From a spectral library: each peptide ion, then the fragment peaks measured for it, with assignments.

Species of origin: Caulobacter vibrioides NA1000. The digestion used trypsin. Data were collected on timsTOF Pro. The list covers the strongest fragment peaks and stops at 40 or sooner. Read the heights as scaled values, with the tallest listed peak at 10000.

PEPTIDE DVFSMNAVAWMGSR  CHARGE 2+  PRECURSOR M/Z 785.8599
-----
253.137;582
319.173;2323 "y3"
334.177;657 "a3"
362.170;1355 "b3"
401.214;1009
405.166;957
431.191;1476 "b4-H2O"
433.224;657
449.203;842 "b4"
450.213;3232 "y4"
542.306;565
543.289;594
552.234;1366
556.299;939
562.231;738 "b5-H2O"
605.267;674
636.286;5024 "y5"
646.845;726
678.807;876 "y12^2+"
707.329;10000 "y6"
720.299;605
734.880;651
760.422;594
765.324;2207 "b7"
766.904;922
781.387;611
806.395;5962 "y7"
847.359;588 "b8-NH3"
864.397;674 "b8"
868.480;582
877.433;2207 "y8"
879.446;646
901.469;812
943.527;605
974.459;801 "y9-NH3"
991.480;4126 "y9"
1023.044;628
1112.609;894
1122.512;3855 "y10"
1209.555;1158 "y11"
-----
Match confidence: very strong, 99%

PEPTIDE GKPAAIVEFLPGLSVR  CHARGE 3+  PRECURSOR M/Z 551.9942
-----
300.109;182
315.176;153
325.221;225
329.942;153
337.187;179 "b4-NH3"
353.206;300
353.217;577 "internal-PAAI"
356.164;171
361.218;475 "y3"
386.192;171
418.260;230
425.248;595 "b5"
434.748;155
474.307;315 "y4"
496.330;164
510.341;256 "a6"
531.324;1848 "y5"
538.336;864 "b6"
546.277;328
559.329;179
561.299;162
568.344;186
581.332;606 "internal-PAAIVE"
598.362;368
611.343;420 "y6-NH3"
614.314;267
628.375;10000 "y6"
637.406;510 "b7"
640.385;203
693.339;284
728.400;345
739.453;190
741.466;545 "y7"
766.447;1595 "b8"
808.372;532
889.553;181
913.516;1314 "b9"
1026.609;322 "b10"
1116.663;160 "y10"
1599.863;256
-----
Match confidence: very strong, 99%